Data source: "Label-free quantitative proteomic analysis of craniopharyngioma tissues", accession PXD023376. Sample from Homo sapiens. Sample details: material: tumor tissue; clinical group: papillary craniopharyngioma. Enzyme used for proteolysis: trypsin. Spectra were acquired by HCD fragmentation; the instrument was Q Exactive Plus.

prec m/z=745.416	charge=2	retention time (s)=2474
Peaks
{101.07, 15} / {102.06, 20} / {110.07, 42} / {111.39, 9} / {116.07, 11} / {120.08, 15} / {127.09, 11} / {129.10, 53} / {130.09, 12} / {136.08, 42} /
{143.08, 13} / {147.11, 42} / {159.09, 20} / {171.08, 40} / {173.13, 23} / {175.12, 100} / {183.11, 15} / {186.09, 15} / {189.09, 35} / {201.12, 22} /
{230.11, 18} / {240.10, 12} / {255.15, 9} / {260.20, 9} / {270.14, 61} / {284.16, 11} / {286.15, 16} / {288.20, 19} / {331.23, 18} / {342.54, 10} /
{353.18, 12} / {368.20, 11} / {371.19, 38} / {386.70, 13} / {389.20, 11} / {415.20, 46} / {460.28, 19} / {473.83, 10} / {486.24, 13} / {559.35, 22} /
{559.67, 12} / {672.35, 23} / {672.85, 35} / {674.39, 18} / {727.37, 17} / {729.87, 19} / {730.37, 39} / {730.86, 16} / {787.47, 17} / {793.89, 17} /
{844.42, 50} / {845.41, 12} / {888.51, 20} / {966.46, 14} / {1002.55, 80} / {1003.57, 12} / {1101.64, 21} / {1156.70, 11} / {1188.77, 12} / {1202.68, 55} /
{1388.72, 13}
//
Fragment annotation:
147.11	y1 +K
559.35	y5
674.39	y6 +D
787.47	y7 +I
888.51	y8 +T
1002.55	y9 +N
1101.64	y10 +V
1202.68	y11 +T
189.09	b2 +ST
389.20	b4 +VT
672.35	b13^2+
129.10	y1-H2O
130.09	y1-NH3
171.08	b2-H2O
270.14	b3-H2O
371.19	b4-H2O
672.85	b13^2+ isotope
Leading candidate: STVTVNTIDLGNKK
Confidence in the match: 0.99
Formula: C63H112N18O23; Backbone bonds with an ion: 9 of 13; Source protein: Inositol 1,4,5-trisphosphate-gated calcium channel ITPR2 (ITPR2, Q14571); Location: 1823-1836; Taxon: Homo sapiens; Measured neutral mass: 1488.817 Da; Order not fixed by the main ion series: S1-T2, L10-K13